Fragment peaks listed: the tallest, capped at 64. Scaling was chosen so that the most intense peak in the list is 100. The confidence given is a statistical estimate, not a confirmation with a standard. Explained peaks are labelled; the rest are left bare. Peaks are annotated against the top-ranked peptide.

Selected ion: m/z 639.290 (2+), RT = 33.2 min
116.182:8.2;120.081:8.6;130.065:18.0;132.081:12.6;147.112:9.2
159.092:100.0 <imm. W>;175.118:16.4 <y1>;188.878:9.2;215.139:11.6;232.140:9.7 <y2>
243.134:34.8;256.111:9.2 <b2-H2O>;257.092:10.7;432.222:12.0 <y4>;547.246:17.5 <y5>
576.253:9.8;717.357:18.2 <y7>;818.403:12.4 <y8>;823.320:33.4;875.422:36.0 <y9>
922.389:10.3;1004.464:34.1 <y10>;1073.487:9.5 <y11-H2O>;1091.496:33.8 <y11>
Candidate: WSEGTGLDAEGR (near certain, 99%)
Modifications: none; Calculated monoisotopic mass: 1276.5684 Da; Share of listed intensity explained: 64%; Backbone bonds with an ion: 9 of 11; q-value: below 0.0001; Observed mass: 1276.565 Da

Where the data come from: The analysed material came from Microbacterium sp. Sample details: strain: HG3. Proteins were proteolysed with trypsin. Source instrument: Q Exactive HF.